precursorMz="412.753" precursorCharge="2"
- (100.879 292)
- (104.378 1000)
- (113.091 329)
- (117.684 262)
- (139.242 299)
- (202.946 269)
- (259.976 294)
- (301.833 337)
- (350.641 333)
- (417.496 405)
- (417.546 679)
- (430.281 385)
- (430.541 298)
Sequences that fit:
1. (pyro)-QALVAALR (60%)
2. another sequence or form (40%)
Observed mass: 823.491 Da
Assignments: 430.281 -> y(4)

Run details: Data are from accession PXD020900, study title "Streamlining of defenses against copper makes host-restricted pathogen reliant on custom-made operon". The sample was taken from Bordetella bronchiseptica. The sample: material: cells; medium: Stainer-Scholte medium. Proteins were proteolysed with trypsin. Spectrometer: Q Exactive.